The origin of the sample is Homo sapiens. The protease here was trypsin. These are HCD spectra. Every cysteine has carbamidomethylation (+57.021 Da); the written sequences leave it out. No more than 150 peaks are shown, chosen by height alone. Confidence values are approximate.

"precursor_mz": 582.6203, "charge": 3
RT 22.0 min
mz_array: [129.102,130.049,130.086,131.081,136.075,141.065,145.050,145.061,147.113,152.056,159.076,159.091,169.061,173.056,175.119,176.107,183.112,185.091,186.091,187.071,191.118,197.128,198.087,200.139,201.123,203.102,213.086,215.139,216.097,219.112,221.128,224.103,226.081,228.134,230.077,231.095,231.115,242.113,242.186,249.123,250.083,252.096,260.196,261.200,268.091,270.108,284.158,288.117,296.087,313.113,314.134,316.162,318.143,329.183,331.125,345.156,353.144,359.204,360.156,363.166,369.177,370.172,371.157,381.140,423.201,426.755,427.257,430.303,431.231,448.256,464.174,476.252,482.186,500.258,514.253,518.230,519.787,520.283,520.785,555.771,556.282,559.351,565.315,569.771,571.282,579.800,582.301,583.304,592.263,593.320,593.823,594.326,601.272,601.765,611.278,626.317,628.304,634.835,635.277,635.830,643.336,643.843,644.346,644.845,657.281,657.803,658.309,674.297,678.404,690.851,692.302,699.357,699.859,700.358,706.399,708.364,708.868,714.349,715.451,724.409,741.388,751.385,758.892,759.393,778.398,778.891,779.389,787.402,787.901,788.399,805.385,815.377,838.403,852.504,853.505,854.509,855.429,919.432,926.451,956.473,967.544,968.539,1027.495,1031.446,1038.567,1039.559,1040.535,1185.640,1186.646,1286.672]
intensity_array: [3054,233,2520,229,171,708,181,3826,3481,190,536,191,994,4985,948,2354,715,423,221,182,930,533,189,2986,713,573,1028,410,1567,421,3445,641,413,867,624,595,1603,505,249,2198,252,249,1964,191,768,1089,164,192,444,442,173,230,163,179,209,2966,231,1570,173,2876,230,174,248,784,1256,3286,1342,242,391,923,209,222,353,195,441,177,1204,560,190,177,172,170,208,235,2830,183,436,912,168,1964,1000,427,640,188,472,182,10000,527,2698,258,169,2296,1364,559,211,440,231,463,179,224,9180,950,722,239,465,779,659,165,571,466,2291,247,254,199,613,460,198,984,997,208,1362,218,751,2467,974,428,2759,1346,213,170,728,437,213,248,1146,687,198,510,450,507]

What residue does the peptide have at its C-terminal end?
Lysine, K.

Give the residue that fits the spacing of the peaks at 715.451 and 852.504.
The difference is 137.053, which corresponds to histidine (H), residue mass 137.059.

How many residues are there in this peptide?
The peptide is 15 residues long.

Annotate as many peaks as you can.
147.113 (y1), 260.196 (y2), 430.303 (y4), 715.451 (y6), 852.504 (y7), 426.755 (y7++), 1038.567 (y9), 519.787 (y9++), 1185.640 (y10), 593.320 (y10++), 1286.672 (y11), 643.843 (y11++), 708.364 (y12++), 758.892 (y13++), 787.402 (y14++), 173.056 (b1), 230.077 (b2), 331.125 (b3), 129.102 (y1-H2O), 130.086 (y1-NH3), 242.186 (y2-H2O), 634.835 (y11-H2O++), 699.357 (y12-H2O++), 778.398 (y14-H2O++), 313.113 (b3-H2O), 145.061 (a1), 270.108 (int(GTE-H2O)), 288.117 (int(GTE)), 261.200 (y2 13C), 427.257 (y7++ 13C), 520.283 (y9++ 13C), 520.785 (y9++ 13C2), 593.823 (y10++ 13C), 594.326 (y10++ 13C2), 644.346 (y11++ 13C), 644.845 (y11++ 13C2), 699.859 (y12-H2O++ 13C), 700.358 (y12-H2O++ 13C2), 708.868 (y12++ 13C), 759.393 (y13++ 13C), 787.901 (y14++ 13C), 788.399 (y14++ 13C2), 853.505 (y7 13C), 854.509 (y7 13C2), 1186.646 (y10 13C)

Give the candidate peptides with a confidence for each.
1. (carb)-EGTETFADHREGILK | 0.99

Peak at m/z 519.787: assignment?
Assignment for m/z 519.787: y9++, i.e. the last 9 residues (ADHREGILK), charge 2+.